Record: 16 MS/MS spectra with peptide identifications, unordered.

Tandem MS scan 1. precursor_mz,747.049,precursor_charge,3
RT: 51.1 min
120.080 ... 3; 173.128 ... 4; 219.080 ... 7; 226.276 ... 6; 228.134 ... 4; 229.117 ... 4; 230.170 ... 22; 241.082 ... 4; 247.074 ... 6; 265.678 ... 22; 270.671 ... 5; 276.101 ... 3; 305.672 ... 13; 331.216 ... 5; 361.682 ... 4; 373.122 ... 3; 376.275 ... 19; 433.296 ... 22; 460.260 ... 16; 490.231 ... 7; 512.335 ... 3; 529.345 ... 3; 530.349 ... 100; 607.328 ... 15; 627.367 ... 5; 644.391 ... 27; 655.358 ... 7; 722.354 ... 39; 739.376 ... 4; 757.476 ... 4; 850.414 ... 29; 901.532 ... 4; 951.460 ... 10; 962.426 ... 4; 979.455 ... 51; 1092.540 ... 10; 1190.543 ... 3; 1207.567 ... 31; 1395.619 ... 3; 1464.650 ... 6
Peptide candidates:
1. [+229.1629]-TEFDQEIDMGSLNPGK[+229.1629] [very high]
Matched peaks: y1 (376.275), y2 (433.296), y3 (530.349), y3^2+ (265.678), y4 (644.391), y5 (757.476), y7 (901.532), b1 (331.216), b2 (460.260), b3 (607.328), b4 (722.354), b5 (850.414), b6 (979.455), b7 (1092.540), b8 (1207.567), b10 (1395.619), y3-H2O (512.335), y4-NH3 (627.367), b6-NH3 (962.426), b8-NH3 (1190.543), b11-H2O (1464.650), a6 (951.460), int(DM-CO) (219.080), int(LN) (228.134), int(ID) (229.117), int(DM) (247.074), int(MGS) (276.101), imm(F) (120.080), whole tag (230.170)

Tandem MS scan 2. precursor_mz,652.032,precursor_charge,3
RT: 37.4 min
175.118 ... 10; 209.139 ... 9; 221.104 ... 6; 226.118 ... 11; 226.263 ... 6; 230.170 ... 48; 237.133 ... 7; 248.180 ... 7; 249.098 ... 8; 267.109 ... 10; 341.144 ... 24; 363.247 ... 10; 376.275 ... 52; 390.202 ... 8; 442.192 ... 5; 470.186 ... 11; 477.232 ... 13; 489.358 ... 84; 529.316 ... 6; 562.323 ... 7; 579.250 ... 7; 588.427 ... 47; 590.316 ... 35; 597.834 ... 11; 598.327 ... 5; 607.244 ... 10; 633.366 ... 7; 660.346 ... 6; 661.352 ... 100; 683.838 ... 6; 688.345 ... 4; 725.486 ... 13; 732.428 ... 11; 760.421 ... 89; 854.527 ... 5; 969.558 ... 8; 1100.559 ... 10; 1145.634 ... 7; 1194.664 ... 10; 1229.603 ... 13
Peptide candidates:
1. [+229.1629]-C[+57.0215]SLAVPQDEHVIK[+229.1629] [very high]
Matched peaks: y1 (376.275), y2 (489.358), y3 (588.427), y4 (725.486), y4^2+ (363.247), y5 (854.527), y6 (969.558), y8 (1194.664), y8^2+ (597.834), b1 (390.202), b2 (477.232), b3 (590.316), b4 (661.352), b5 (760.421), b8 (1100.559), b9 (1229.603), b10^2+ (683.838), a3 (562.323), a5 (732.428), int(HV-CO) (209.139), int(PQ) (226.118), int(HV) (237.133), int(EH-H2O) (249.098), int(EH) (267.109), int(PQD) (341.144), int(PQDE) (470.186), int(PQDEH) (607.244), whole tag (230.170)

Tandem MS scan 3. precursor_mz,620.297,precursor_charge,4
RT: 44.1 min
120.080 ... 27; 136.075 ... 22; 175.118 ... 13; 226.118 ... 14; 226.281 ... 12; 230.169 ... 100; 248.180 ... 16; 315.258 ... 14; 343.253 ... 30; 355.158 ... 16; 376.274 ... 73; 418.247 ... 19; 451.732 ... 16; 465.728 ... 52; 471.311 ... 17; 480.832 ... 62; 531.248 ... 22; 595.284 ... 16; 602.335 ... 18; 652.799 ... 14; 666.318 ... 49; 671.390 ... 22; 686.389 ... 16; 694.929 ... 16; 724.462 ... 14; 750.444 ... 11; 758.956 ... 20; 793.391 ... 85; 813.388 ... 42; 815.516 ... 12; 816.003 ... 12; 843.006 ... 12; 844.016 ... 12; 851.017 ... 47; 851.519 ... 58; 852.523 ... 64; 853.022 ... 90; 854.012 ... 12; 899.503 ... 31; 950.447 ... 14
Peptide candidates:
1. [+229.1629]-TSPYDHMLPGAEHFAEYAGR [very high]
Matched peaks: y1 (175.118), y5 (595.284), y6 (666.318), y7 (813.388), y8 (950.447), y12^2+ (652.799), b2 (418.247), b5 (793.391), b6^2+ (465.728), b7^2+ (531.248), int(PGA) (226.118), int(PGAE) (355.158), imm(F) (120.080), imm(Y) (136.075), whole tag (230.169)

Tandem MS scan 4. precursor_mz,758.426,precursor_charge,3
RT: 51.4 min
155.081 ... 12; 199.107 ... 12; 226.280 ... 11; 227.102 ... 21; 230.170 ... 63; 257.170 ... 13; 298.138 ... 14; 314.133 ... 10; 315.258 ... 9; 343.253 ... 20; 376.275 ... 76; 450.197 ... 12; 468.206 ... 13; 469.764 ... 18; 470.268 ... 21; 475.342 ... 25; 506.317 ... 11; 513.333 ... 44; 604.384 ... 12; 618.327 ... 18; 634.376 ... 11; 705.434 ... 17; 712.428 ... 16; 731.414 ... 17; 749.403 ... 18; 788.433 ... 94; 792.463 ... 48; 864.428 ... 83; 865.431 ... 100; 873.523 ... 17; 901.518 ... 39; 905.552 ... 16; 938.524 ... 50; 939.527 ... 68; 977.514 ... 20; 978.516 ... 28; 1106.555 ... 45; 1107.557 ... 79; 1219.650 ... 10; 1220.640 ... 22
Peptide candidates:
1. [+229.1629]-AETSLGIPGPSEISTEVK[+229.1629] [very high]
Matched peaks: y1 (376.275), y2 (475.342), y3 (604.384), y4 (705.434), y5 (792.463), y6 (905.552), b4 (618.327), b5 (731.414), b6 (788.433), b7 (901.518), y17-NH3^2+ (978.516), a7 (873.523), int(PSE) (314.133), int(PGPSE) (468.206), whole tag (230.170)

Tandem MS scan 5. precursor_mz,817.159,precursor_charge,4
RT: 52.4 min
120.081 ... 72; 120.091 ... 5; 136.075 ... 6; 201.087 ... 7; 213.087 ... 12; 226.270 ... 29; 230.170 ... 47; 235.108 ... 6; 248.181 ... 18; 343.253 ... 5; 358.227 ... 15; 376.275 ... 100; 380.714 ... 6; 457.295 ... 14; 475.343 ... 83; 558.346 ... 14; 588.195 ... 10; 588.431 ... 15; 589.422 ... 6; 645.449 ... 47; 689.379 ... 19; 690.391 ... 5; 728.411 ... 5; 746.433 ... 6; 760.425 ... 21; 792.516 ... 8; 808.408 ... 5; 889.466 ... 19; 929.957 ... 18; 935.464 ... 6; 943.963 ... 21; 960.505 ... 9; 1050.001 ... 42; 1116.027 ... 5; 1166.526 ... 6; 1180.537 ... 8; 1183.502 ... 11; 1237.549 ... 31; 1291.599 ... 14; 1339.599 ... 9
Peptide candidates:
1. [+229.1629]-QVTMAEASEDSPRPSAPDMEDFGLVK[+229.1629] [very high]
Matched peaks: y1 (376.275), y2 (475.343), y3 (588.431), y4 (645.449), y5 (792.516), b1 (358.227), b2 (457.295), b3 (558.346), b4 (689.379), b5 (760.425), b6 (889.466), b7 (960.505), b10 (1291.599), b16^2+ (943.963), b18^2+ (1050.001), b21^2+ (1237.549), b23^2+ (1339.599), int(AE) (201.087), int(PD) (213.087), int(PDMED) (588.195), imm(F) (120.081), whole tag (230.170)

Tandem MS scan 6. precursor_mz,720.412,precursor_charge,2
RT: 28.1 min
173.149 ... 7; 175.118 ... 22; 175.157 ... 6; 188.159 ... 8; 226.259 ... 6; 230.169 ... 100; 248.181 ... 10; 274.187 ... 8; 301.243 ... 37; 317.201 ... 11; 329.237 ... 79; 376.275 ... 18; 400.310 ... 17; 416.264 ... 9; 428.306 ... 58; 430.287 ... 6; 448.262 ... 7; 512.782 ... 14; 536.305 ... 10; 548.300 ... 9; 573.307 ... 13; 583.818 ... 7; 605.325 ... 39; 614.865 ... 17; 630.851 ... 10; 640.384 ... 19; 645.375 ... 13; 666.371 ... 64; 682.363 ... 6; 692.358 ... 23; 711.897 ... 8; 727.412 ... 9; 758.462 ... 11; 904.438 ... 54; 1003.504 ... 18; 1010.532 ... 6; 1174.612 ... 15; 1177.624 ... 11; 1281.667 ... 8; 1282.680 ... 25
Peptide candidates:
1. [+229.1629]-SLSQIHEAAVR [very high]
Matched peaks: y1 (175.118), y2 (274.187), y4 (416.264), y6 (682.363), y9 (1010.532), b1 (317.201), b2 (430.287), b4 (645.375), b5 (758.462), b6^2+ (448.262), b7^2+ (512.782), b8^2+ (548.300), b9^2+ (583.818), prec-NH3^2+ (711.897), whole tag (230.169)

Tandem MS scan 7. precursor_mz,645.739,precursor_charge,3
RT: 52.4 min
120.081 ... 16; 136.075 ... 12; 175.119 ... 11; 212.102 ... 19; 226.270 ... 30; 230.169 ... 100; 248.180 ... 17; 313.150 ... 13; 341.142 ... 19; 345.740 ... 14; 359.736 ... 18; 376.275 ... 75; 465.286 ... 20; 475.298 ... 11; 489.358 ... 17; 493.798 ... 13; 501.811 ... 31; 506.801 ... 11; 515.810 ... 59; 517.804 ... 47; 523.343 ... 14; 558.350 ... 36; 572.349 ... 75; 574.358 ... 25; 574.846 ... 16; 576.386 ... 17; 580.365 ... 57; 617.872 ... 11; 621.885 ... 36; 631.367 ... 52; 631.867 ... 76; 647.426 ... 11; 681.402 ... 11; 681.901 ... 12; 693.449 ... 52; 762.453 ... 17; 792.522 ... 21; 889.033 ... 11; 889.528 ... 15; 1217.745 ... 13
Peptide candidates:
1. [+229.1629]-MK[+229.1629]PNTLVLGFK[+229.1629] [very high]
Matched peaks: y1 (376.275), y2 (523.343), y3 (580.365), y4 (693.449), y5 (792.522), y9 (1217.745), b2^2+ (359.736), b4^2+ (465.286), b5^2+ (515.810), b6^2+ (572.349), b7^2+ (621.885), b5-H2O^2+ (506.801), int(PN) (212.102), int(PNT) (313.150), imm(F) (120.081), whole tag (230.169)

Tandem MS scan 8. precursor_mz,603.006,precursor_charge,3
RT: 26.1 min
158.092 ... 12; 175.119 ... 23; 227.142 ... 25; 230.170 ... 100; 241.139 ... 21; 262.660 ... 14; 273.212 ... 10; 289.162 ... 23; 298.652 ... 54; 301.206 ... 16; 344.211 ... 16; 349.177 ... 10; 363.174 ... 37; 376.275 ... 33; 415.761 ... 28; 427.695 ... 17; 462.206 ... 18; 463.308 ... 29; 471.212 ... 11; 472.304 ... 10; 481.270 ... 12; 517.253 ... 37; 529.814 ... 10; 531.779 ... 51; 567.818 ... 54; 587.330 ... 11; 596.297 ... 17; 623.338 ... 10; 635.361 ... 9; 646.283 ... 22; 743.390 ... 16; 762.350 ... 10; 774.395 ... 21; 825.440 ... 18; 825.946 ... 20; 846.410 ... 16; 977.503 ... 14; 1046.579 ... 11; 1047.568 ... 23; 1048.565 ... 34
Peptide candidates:
1. [+229.1629]-K[+229.1629]QDLDDEEK[+229.1629] [high]
Matched peaks: y1 (376.275), y6 (977.503), b3^2+ (415.761), b4^2+ (472.304), b5^2+ (529.814), b6^2+ (587.330), y5-H2O (846.410), whole tag (230.170)

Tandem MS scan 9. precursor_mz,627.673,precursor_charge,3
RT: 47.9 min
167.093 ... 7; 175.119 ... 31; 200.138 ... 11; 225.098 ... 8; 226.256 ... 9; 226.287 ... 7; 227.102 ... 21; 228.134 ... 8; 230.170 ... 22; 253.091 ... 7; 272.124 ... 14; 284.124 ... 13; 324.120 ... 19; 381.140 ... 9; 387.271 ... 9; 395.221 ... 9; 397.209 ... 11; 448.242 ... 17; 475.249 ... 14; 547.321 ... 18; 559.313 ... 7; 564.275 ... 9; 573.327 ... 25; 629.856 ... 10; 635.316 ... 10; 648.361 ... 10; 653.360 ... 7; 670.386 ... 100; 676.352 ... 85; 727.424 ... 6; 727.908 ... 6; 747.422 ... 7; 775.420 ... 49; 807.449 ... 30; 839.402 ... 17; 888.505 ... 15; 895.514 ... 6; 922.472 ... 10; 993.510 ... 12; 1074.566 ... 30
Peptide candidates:
1. [+229.1629]-SMVEVLADHPGELVR [very high]
Matched peaks: y1 (175.119), y3 (387.271), y6 (670.386), y7 (807.449), y8 (922.472), y9 (993.510), b2 (448.242), b4 (676.352), b5 (775.420), b6 (888.505), b8 (1074.566), y6-NH3 (653.360), y7-H2O^2+ (395.221), a4 (648.361), a5 (747.422), int(DH-CO) (225.098), int(DH) (253.091), int(PGE) (284.124), int(PGEL) (397.209), whole tag (230.170)

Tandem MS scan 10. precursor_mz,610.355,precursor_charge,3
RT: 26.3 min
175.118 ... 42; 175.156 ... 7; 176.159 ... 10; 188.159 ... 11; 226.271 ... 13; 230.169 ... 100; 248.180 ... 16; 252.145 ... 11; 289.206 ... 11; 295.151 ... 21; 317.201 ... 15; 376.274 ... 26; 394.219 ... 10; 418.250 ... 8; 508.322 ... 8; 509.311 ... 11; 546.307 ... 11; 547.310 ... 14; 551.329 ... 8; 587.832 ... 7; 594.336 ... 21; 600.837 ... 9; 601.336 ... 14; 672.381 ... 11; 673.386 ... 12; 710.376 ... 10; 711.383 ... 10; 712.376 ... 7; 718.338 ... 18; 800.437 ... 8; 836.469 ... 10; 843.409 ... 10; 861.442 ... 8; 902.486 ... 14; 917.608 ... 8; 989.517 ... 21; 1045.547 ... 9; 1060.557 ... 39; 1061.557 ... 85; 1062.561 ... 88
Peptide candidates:
1. [+229.1629]-DGVC[+57.0215]GPPPSK[+229.1629]K[+229.1629] [high]
Matched peaks: y1 (376.274), y4 (917.608), b5 (718.338), a1 (317.201), whole tag (230.169)

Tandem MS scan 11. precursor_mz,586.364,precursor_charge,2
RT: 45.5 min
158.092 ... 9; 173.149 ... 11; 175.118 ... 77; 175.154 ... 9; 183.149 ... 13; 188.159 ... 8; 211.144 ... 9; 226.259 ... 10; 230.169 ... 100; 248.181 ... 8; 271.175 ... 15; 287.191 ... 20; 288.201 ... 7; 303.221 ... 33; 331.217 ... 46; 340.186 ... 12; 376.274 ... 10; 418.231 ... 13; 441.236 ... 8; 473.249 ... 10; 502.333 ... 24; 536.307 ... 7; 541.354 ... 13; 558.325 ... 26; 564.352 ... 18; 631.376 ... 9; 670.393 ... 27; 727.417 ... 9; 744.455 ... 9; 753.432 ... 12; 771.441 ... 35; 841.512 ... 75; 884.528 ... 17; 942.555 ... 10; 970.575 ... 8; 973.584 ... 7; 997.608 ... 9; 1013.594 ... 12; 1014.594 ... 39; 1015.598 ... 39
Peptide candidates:
1. [+229.1629]-TPIETLIR [very high]
Matched peaks: y1 (175.118), y2 (288.201), y4 (502.333), y5 (631.376), y6 (744.455), y7 (841.512), b1 (331.217), b3 (541.354), b4 (670.393), b5 (771.441), b6 (884.528), b7 (997.608), y1-NH3 (158.092), y2-NH3 (271.175), b5-H2O (753.432), a1 (303.221), int(PI-CO) (183.149), int(PI) (211.144), int(PIE) (340.186), whole tag (230.169)

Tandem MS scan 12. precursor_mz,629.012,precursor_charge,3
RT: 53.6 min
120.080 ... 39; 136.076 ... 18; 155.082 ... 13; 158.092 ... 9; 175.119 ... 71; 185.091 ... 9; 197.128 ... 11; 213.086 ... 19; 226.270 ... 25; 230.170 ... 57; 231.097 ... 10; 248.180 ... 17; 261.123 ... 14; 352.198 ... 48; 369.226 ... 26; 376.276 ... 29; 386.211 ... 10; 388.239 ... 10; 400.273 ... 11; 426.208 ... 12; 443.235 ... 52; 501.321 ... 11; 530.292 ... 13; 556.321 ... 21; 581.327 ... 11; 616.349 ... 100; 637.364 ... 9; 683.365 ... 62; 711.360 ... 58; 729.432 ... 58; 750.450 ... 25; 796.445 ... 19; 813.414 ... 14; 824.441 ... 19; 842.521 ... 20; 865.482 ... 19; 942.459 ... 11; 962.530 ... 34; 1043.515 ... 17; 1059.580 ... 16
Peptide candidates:
1. [+229.1629]-SALDLLTEEQIGPNR [very high]
Matched peaks: y1 (175.119), y3 (386.211), y4 (443.235), y5 (556.321), y7 (813.414), y8 (942.459), y9 (1043.515), b2 (388.239), b3 (501.321), b4 (616.349), b5 (729.432), b6 (842.521), y1-NH3 (158.092), y4-NH3 (426.208), whole tag (230.170)

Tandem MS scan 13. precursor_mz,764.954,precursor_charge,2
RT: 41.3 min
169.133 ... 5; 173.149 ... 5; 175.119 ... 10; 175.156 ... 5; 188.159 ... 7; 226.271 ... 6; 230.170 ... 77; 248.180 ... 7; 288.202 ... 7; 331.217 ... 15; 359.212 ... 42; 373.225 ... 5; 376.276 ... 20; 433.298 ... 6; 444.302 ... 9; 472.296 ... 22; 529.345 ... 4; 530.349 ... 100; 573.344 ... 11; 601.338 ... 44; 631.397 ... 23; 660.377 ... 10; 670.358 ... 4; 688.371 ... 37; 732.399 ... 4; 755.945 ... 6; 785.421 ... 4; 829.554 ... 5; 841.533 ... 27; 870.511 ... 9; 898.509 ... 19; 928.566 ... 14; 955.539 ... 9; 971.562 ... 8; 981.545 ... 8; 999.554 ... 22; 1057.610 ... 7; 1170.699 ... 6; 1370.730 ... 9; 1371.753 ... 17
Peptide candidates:
1. [+229.1629]-ELESPLTPGK[+229.1629] [very high]
Matched peaks: y1 (376.276), y2 (433.298), y3 (530.349), y4 (631.397), y6 (841.533), y7 (928.566), y8 (1057.610), y9 (1170.699), b1 (359.212), b2 (472.296), b3 (601.338), b4 (688.371), b5 (785.421), b6 (898.509), b7 (999.554), b4-H2O (670.358), b7-H2O (981.545), a1 (331.217), a2 (444.302), a3 (573.344), a4 (660.377), a6 (870.511), a7 (971.562), prec-H2O^2+ (755.945), whole tag (230.170)

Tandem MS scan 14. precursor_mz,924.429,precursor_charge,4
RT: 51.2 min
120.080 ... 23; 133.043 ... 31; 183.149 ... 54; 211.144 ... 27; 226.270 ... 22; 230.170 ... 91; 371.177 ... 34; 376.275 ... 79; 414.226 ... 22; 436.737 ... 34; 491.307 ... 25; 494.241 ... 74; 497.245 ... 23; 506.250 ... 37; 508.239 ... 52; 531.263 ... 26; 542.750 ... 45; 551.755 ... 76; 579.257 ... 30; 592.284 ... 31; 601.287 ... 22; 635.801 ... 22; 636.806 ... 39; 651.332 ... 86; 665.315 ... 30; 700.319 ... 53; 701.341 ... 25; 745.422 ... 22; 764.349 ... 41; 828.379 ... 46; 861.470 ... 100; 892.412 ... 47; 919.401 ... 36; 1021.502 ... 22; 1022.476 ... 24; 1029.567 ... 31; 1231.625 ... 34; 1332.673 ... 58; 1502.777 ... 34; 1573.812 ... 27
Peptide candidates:
1. [+229.1629]-ADDIC[+57.0215]DHTLEQQQMQPLC[+57.0215]FNC[+57.0215]PIC[+57.0215]DK[+229.1629] [very high]
Matched peaks: y1 (376.275), y2 (491.307), y3 (651.332), y5 (861.470), y6 (1021.502), b3 (531.263), b6 (919.401), b8^2+ (579.257), b9^2+ (635.801), b10^2+ (700.319), b11^2+ (764.349), b12^2+ (828.379), b13^2+ (892.412), int(PLC[+57.0215]) (371.177), imm(F) (120.080), imm(C(cam)) (133.043), whole tag (230.170)

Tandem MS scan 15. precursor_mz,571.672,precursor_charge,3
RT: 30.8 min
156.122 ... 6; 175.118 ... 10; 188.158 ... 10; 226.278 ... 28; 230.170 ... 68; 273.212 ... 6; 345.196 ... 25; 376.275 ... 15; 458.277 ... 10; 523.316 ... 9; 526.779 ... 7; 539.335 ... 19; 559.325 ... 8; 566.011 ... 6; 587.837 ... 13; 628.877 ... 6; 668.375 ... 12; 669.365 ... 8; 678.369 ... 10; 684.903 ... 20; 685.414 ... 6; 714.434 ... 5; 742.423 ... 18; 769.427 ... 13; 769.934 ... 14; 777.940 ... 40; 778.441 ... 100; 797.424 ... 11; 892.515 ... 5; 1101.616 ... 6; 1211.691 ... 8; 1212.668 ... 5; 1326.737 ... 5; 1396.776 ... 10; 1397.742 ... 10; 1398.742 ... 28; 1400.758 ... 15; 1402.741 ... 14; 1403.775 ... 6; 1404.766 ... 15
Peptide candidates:
1. [+229.1629]-DITK[+229.1629]EEYK[+229.1629] [very high]
Matched peaks: y1 (376.275), y2 (539.335), y3 (668.375), y4 (797.424), y7^2+ (684.903), b1 (345.196), b2 (458.277), b3 (559.325), b5^2+ (523.316), b6^2+ (587.837), b7^2+ (669.365), whole tag (230.170)

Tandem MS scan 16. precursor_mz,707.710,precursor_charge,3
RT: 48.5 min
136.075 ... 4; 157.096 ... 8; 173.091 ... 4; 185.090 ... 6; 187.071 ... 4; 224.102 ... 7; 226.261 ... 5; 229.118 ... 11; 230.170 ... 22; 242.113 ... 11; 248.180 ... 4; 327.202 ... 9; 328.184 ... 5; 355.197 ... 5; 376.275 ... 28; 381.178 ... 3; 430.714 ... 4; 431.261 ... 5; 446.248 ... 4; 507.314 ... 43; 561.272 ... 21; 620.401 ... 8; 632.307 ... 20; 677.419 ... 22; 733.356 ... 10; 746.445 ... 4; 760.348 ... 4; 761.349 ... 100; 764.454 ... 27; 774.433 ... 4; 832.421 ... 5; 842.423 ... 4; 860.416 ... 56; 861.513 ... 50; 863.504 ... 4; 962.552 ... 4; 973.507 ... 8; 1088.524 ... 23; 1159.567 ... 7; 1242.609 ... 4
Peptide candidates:
1. [+229.1629]-SEDAEVLDATPSGIMK[+229.1629] [very high]
Matched peaks: y1 (376.275), y2 (507.314), y3 (620.401), y4 (677.419), y5 (764.454), y6 (861.513), y6^2+ (431.261), y7 (962.552), b2 (446.248), b3 (561.272), b4 (632.307), b5 (761.349), b6 (860.416), b7 (973.507), b8 (1088.524), b9 (1159.567), y5-H2O (746.445), b10-H2O (1242.609), a5 (733.356), a6 (832.421), int(PS-CO) (157.096), int(AT) (173.091), int(PS) (185.090), int(DA) (187.071), int(PSG-H2O) (224.102), int(EV) (229.118), int(PSG) (242.113), int(VLD) (328.184), int(PSGI) (355.197), whole tag (230.170)

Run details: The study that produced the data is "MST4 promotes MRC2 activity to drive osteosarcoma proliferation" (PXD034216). The origin of the sample is Homo sapiens. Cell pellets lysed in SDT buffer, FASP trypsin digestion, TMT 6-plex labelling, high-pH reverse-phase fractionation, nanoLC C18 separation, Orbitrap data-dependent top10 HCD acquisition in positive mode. Conditions of this sample: strain: SaOS-2; material: osteosarcoma cells; tmt mix: MST4 overexpression and empty vector control, three replicates each. Digestion: trypsin. Peptides were fragmented with HCD and the spectra were recorded on Orbitrap Fusion.